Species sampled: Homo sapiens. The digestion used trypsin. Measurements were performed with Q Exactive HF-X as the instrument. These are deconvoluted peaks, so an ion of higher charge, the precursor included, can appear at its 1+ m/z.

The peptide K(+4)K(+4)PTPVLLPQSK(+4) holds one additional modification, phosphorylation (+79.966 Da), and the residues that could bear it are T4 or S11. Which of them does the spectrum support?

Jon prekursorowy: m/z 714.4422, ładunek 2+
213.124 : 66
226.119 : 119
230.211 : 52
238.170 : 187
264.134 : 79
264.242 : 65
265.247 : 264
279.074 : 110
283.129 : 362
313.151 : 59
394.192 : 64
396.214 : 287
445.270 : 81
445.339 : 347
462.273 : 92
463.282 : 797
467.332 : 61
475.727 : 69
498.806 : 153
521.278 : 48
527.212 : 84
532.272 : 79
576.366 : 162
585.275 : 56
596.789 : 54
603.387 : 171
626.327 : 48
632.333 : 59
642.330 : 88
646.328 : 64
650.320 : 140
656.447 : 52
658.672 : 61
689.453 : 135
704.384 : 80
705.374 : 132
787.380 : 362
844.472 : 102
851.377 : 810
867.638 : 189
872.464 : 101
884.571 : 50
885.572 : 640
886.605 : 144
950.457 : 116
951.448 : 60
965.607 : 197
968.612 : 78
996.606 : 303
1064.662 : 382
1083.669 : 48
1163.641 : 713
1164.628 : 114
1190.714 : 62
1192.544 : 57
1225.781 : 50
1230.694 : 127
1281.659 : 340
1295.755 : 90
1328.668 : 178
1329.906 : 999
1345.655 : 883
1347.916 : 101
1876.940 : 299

So it is T4: K(+4)K(+4)PT(ph)PVLLPQSK(+4). Ion evidence (y4 at 463.282, y8 at 885.572 and b8 at 965.607) fits T4, not S11.

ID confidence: firm
Peak labels:
238.170,y2
265.247,b2
313.151,int(PQS)
445.270,y4-H2O
445.339,b4-H3PO4
463.282,y4
576.366,y5
689.453,y6
885.572,y8
965.607,b8
968.612,y9-H3PO4
1163.641,y10
1164.628,y10 isotope
1190.714,b10
1295.755,y11